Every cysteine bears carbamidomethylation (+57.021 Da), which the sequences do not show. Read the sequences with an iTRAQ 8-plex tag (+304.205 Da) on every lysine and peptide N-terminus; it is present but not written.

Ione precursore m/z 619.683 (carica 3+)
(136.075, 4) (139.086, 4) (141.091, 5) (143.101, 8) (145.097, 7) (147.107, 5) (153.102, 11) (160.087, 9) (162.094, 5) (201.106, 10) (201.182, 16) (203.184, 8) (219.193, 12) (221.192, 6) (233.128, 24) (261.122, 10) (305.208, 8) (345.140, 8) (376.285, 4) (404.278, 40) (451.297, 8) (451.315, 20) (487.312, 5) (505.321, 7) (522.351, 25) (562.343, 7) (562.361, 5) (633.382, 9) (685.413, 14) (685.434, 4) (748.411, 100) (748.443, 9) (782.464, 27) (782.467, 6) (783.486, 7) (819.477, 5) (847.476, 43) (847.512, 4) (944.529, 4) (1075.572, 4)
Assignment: VTGADVPMPYAK
Confidence: very high, 99%
Modifications: only the fixed ones
Elemental formula: C70[13C]14H137N19[15N]2O23S
Theoretical neutral mass: 1856.0327 Da
Backbone bonds with an ion: 11 of 11
Protein's organism: Mus musculus
Measured neutral mass: 1856.027 Da
Stretches of unproven order: none
Peak labels:
ion	m/z
b5	748.411
b6	847.476
b1	404.278
y2	522.351
int(PY-CO)	233.128
y1	451.315
y3	685.413
int(PY)	261.122
b4	633.382
int(TGAD)	345.140
cleaved tag	305.208
b3	562.343
b2	505.321
y4	782.467
a6	819.477
b2-H2O	487.312
a1	376.285
b8	1075.572
immonium Y	136.075
b7	944.529

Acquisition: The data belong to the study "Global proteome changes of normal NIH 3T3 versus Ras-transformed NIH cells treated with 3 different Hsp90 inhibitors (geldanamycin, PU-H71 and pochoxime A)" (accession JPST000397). Material from Mus musculus was analysed. Experimental condition: material: cultured fibroblast cells; time: 24 h treatment; medium: DMEM with 10% fetal bovine serum; mixed in run: normal NIH-3T3 and Ras-transformed NIH-3T3 cells treated with vehicle (DMSO), geldanamycin, PU-H71 or pochoxime A. Peptides were generated by digestion with trypsin. Instrument | TripleTOF 5600.